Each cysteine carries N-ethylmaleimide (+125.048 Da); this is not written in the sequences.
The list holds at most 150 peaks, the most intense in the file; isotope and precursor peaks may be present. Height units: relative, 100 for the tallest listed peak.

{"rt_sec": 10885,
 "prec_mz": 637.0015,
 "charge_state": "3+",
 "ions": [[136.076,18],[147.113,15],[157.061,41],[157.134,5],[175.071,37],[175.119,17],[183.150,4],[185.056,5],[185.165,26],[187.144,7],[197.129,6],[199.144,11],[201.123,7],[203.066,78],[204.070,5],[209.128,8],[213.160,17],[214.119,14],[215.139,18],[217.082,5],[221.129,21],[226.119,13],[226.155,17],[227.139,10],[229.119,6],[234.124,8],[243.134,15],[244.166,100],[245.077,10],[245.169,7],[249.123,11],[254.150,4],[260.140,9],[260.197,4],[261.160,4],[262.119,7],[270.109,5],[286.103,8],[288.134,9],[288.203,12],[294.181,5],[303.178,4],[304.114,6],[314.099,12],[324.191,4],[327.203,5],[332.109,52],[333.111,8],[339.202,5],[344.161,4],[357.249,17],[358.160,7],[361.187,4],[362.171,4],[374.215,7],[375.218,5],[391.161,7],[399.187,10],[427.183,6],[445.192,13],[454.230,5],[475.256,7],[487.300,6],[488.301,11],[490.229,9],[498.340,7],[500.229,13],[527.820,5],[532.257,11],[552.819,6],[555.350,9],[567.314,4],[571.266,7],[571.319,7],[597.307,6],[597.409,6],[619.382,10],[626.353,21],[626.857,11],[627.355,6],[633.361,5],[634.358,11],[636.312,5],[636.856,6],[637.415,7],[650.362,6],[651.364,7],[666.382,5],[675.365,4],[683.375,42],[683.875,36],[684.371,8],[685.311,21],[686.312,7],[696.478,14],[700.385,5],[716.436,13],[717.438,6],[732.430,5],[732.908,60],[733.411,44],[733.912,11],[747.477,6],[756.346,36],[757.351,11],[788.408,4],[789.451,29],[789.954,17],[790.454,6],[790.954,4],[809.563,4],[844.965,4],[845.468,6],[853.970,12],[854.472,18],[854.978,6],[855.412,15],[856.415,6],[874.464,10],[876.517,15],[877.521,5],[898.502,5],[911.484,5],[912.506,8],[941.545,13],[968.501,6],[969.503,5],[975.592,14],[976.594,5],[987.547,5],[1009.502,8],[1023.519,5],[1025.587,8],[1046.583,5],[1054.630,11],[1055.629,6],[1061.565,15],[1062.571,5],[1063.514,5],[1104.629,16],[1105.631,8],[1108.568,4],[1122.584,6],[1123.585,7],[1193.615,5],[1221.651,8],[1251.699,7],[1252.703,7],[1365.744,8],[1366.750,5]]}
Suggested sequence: SDELVNFEVEKYVLPK 99%
Mods: none; Chemical formula: C88H137N19O28; Share of listed intensity explained: 60%; Backbone bonds with an ion: 14 of 15; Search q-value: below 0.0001; Neutral mass: 1907.983 Da
Marked peaks:
mz,ion
136.076,imm Y
147.113,y1
175.071,a2
185.056,b2-H2O
185.165,internal LV-CO
201.123,internal EV-CO
203.066,b2
204.070,b2 13C
213.160,internal LV
214.119,internal VN
215.139,internal EL-CO
217.082,internal DE-CO
226.155,y2-H2O
227.139,y2-NH3
229.119,internal EV
234.124,internal NF-CO
243.134,internal EL
244.166,y2
245.077,internal DE
245.169,y2 13C
262.119,internal NF
304.114,a3
314.099,b3-H2O
327.203,internal LVN
332.109,b3
333.111,b3 13C
357.249,y3
358.160,internal DEL
361.187,internal VNF
391.161,internal NFE
427.183,b4-H2O
445.192,b4
488.301,y8^2+
490.229,internal VNFE
552.819,y9^2+
619.382,y5
626.353,y10^2+
626.857,y10^2+ 13C
627.355,y10^2+ 13C2
683.375,y11^2+
683.875,y11^2+ 13C
684.371,y11^2+ 13C2
732.908,y12^2+
733.411,y12^2+ 13C
733.912,y12^2+ 13C2
747.477,y6
789.451,y13^2+
789.954,y13^2+ 13C
790.454,y13^2+ 13C2
790.954,y13^2+ 13C3
844.965,y14-H2O^2+
845.468,y14-H2O^2+ 13C
853.970,y14^2+
854.472,y14^2+ 13C
854.978,y14^2+ 13C2
876.517,y7
877.521,y7 13C
911.484,y15^2+
975.592,y8
976.594,y8 13C
1104.629,y9
1105.631,y9 13C
1251.699,y10
1252.703,y10 13C
1365.744,y11
1366.750,y11 13C

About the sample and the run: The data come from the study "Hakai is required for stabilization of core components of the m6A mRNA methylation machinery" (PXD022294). organism=Drosophila melanogaster. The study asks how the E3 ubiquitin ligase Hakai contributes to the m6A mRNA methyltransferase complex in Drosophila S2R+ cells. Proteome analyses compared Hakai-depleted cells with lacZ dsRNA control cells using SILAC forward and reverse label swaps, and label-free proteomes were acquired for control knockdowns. Recorded for this sample: strain: S2R+; material: cells; genotype: control knockdown (lacZ dsRNA). The protein sample was treated with trypsin for digestion. Spectra were acquired by HCD fragmentation; the instrument was Q Exactive Plus.